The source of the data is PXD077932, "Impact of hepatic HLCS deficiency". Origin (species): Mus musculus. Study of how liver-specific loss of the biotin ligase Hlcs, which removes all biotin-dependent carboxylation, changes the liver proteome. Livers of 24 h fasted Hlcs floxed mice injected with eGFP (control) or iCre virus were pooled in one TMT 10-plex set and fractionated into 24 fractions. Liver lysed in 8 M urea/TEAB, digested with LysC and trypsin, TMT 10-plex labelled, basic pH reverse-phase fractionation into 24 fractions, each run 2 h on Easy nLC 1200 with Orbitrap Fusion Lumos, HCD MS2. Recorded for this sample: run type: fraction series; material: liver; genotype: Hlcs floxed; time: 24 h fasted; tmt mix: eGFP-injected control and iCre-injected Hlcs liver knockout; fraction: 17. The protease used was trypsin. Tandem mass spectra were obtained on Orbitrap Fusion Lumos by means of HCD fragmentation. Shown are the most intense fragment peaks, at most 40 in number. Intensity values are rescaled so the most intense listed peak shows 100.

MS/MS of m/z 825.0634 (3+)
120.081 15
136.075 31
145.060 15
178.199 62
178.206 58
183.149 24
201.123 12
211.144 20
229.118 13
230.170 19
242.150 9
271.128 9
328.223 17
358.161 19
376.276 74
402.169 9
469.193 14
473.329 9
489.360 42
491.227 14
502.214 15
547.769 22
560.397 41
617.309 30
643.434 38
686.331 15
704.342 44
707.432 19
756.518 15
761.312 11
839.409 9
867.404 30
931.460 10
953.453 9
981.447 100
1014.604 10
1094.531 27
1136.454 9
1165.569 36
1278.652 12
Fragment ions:
y3 +PIV: 328.22
b5: 617.31
b6 +S: 704.34
b7 +Y: 867.40
b8 +N: 981.45
b9 +L: 1094.53
b10 +A: 1165.57
b11 +I: 1278.65
b6-H2O: 686.33
a7: 839.41
a8: 953.45
F immonium: 120.08
Y immonium: 136.08
intact tag: 230.17
What it could be:
* (tmt)-GGTGDSYNLAIESAC(cam)TFGDPIV: 0.90
Mods: a TMT 6/10/11-plex tag on the N-terminus and carbamidomethylation on C15 | Elemental formula: C104[13C]4H166N25[15N]O38S | Calculated monoisotopic mass: 2472.1682 Da | Error: +0.1 ppm | Cleavages seen: 8 of 21 | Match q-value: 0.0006 | Organism: Mus musculus | Measured neutral mass: 2472.168 Da | Order taken from the database: G1-D5, E12-D19, P20-V22